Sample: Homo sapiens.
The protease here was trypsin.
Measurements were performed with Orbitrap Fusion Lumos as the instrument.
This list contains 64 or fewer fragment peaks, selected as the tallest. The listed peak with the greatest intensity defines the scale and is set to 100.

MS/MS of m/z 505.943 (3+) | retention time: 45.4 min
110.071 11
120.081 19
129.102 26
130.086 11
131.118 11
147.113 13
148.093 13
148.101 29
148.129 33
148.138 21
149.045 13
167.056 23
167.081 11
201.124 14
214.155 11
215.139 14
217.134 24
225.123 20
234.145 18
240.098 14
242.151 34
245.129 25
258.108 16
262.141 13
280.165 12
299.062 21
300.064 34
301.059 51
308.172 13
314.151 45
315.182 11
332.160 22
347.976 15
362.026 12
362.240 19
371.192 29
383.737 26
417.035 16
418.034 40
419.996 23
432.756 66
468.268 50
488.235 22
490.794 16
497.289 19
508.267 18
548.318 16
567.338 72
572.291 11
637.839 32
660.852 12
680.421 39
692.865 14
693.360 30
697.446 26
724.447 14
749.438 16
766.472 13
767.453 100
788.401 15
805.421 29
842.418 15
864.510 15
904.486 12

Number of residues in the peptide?
The peptide is 12 residues long.

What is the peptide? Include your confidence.
1) IQLEQVQEWKSK - 0.99

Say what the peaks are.
y1-H2O at 129.102; y1-NH3 at 130.086; y1 at 147.113; a2 at 214.155; b2-NH3 at 225.123; y2 at 234.145; b2 at 242.151; y3 at 362.240; internal-QLE at 371.192; y8-NH3^2 at 508.267; y4 at 548.318; y9-H2O^2 at 572.291; y10^2 at 637.839; y11-H2O^2 at 692.865; y11-NH3^2 at 693.360; y6-NH3 at 788.401; y6 at 805.421; y7 at 904.486

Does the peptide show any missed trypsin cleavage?
Missed after K10; count 1.

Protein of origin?
Dynactin subunit 1 (DCTN1, Q14203), residues 253 to 264.

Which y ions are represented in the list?
y1, y2, y3, y4, y6, y7 and y10.